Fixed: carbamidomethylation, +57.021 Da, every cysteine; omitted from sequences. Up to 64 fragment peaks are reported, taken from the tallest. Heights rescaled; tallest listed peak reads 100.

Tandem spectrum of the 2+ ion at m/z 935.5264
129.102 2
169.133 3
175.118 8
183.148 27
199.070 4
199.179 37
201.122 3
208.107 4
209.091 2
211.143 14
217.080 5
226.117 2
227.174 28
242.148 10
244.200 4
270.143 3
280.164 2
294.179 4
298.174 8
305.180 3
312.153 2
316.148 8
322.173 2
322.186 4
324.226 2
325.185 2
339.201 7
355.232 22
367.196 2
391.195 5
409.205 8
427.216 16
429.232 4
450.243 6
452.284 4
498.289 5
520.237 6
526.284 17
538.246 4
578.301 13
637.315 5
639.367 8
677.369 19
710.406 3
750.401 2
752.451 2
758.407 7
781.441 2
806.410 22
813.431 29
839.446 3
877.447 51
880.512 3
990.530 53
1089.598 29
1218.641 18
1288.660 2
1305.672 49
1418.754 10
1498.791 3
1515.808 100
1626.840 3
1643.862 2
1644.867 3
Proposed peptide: LLQPISEVIAEVQQFR
Confidence in the match: 0.99
Chemical formula: C85H140N22O25
Intensity explained: 89%
Bonds covered: 14 of 15
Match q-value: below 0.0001
Protein: Adenylyl cyclase-associated protein (CAP1, A0A671U7N5)
Order not shown by the fragments: none
Assignments: [(175.118, "y1"), (183.148, "internal PI-CO"), (199.070, "internal SE-H2O"), (199.179, "a2"), (201.122, "internal IS"), (211.143, "internal PI"), (217.080, "internal SE"), (226.117, "internal QP"), (227.174, "b2"), (242.148, "internal LQ"), (280.164, "internal PIS-H2O"), (298.174, "internal PIS"), (316.148, "internal SEV"), (322.186, "y2"), (339.201, "internal LQP"), (355.232, "b3"), (427.216, "internal PISE"), (429.232, "internal ISEV"), (450.243, "y3"), (452.284, "b4"), (526.284, "internal PISEV"), (578.301, "y4"), (639.367, "internal PISEVI"), (677.369, "y5"), (758.407, "y13^2+"), (781.441, "b7"), (806.410, "y6"), (813.431, "y14-H2O^2+"), (877.447, "y7"), (880.512, "b8"), (990.530, "y8"), (1089.598, "y9"), (1218.641, "y10"), (1305.672, "y11"), (1418.754, "y12"), (1498.791, "y13-NH3"), (1515.808, "y13"), (1626.840, "y14-NH3"), (1643.862, "y14"), (1644.867, "y14 iso1")]

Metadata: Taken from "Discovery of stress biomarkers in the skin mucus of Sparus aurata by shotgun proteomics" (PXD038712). Species sampled: Sparus aurata. Sample conditions: material: skin mucus; treatment: hypoxia. Peptides were produced with trypsin as the protease. Which instrument? Q Exactive.